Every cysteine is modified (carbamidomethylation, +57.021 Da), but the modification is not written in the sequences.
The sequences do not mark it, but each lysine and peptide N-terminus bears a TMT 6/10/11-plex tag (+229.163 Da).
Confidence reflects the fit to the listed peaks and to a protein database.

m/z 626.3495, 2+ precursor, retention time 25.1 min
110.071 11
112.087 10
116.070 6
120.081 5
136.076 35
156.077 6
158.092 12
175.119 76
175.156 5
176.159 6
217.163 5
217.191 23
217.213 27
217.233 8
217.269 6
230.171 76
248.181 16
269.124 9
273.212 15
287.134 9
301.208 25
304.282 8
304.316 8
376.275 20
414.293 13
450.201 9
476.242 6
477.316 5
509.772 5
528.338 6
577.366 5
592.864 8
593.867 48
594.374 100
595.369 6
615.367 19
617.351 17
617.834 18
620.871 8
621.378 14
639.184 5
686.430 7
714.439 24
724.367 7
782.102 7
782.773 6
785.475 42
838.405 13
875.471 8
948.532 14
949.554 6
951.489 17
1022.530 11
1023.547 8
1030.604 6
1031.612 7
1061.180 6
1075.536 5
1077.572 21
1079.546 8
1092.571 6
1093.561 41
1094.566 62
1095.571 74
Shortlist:
1. ALNSVAYER (high, 99%)
Mods: only the fixed ones
Error: +1.8 ppm
Matched intensity: 43%
Backbone bonds with an ion: 8 of 8
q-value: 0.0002
Residues whose order the peaks leave open: none
Identified fragments:
mz,ion
175.119,y_1
724.367,y_6
838.405,y_7
951.489,y_8
476.242,y_8++
301.208,b_1
414.293,b_2
528.338,b_3
615.367,b_4
714.439,b_5
785.475,b_6
948.532,b_7
1077.572,b_8
158.092,y_1-NH3
287.134,y_2-NH3
450.201,y_3-NH3
273.212,a_1
617.351,parent-H2O++
617.834,parent-NH3++
112.087,immonium R-NH3
136.076,immonium Y
230.171,whole tag

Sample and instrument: The sample was sourced from Rattus norvegicus. Recorded for this sample: material: adenohypophysis; multiplexed conditions: negative control and GnRH (gonadorelin) treated. Enzyme: trypsin. The spectra come from Q Exactive HF, and fragmentation was by HCD.